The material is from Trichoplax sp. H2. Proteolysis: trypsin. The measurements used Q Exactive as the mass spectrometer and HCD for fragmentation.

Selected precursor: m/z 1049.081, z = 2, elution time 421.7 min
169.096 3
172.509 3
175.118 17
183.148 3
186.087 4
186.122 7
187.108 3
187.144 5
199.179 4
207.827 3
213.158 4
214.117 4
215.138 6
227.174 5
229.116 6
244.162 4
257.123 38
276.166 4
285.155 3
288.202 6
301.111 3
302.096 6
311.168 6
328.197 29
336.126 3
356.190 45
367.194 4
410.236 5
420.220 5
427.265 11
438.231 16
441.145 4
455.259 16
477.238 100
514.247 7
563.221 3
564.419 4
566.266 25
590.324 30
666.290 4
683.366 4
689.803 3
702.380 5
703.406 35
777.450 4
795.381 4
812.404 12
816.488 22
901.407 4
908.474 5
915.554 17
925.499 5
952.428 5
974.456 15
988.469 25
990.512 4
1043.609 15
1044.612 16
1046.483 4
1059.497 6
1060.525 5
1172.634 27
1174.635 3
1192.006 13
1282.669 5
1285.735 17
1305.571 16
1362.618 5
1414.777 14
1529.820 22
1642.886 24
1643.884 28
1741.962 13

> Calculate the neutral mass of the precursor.
Neutral mass: 2096.147 Da; formula: (m/z − 1.00728) × 2.

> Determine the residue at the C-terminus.
R = arginine.

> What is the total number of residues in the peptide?
Number of residues: 20.

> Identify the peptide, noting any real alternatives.
1. AANVVLDEIEQVILIGGSTR, 0.99

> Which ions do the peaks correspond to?
175.12 (y1) | 186.09 (int(AN)) | 186.12 (int(NV-CO)) | 199.18 (int(IL-CO)) | 213.16 (int(VL)) | 214.12 (int(NV)) | 227.17 (int(IL)) | 229.12 (int(LD)) | 257.12 (b3) | 276.17 (y2) | 285.16 (int(ANV)) | 328.20 (a4) | 356.19 (b4) | 420.22 (y4) | 427.27 (a5) | 438.23 (b5-NH3) | 455.26 (b5) | 477.24 (y5) | 590.32 (y6) | 683.37 (b7) | 703.41 (y7) | 795.38 (b8-NH3) | 812.40 (b8) | 816.49 (y8) | 908.47 (b9-NH3) | 915.55 (y9) | 925.50 (b9) | 1043.61 (y10) | 1044.61 (y10 isotope) | 1285.74 (y12) | 1414.78 (y13) | 1529.82 (y14) | 1642.89 (y15) | 1643.88 (y15 isotope) | 1741.96 (y16)

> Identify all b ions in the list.
b3, b4, b5, b7, b8 and b9.

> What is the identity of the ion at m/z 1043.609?
Peak m/z 1043.609 -> y10: the last 10 residues (QVILIGGSTR), charge 1+.